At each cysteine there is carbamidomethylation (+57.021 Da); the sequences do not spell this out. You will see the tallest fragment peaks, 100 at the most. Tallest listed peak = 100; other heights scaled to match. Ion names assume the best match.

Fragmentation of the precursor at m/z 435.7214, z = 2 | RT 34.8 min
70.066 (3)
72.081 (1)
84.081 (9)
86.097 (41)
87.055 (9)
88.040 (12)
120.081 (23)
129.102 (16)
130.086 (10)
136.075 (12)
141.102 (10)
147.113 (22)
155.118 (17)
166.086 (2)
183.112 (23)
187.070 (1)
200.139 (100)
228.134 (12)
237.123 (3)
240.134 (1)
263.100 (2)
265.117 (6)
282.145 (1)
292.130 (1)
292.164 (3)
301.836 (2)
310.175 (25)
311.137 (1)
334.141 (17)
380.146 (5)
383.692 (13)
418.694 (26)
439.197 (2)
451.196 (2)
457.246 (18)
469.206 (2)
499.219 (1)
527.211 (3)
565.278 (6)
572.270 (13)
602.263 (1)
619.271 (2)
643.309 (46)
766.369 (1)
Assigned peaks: 147.113 = y1 +K, 310.175 = y2 +Y, 457.246 = y3 +F, 572.270 = y4 +D, 643.309 = y5 +A, 228.134 = b2 +NI, 129.102 = y1-H2O, 130.086 = y1-NH3, 292.164 = y2-H2O, 282.145 = b3-NH3, 87.055 = a1, 200.139 = a2, 187.070 = AD internal, 263.100 = DF internal, 311.137 = FY internal, 334.141 = ADF internal, 84.081 = imm K-NH3, 86.097 = imm L/I, 88.040 = imm D, 120.081 = imm F, 136.075 = imm Y
Sequence: NIADFYK (confidence 99%)
Share of listed intensity explained: 75%
Bonds covered: 5 of 6
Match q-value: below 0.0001
Species: Sordaria macrospora
Observed mass: 869.428 Da
Order taken from the database: N1-I2

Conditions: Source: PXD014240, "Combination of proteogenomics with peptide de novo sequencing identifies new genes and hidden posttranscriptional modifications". The sample was sourced from Sordaria macrospora. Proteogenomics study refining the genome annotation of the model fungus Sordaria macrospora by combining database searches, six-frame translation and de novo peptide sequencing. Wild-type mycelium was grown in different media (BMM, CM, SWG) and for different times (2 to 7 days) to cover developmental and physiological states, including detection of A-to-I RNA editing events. Sample conditions: strain: R19027 (wild type); genotype: wild type; genome: PRJNA391581; material: mycelium; time: 7 days; medium: BMM liquid medium; method: trypsin digestion, pH 8. For digestion, trypsin was used.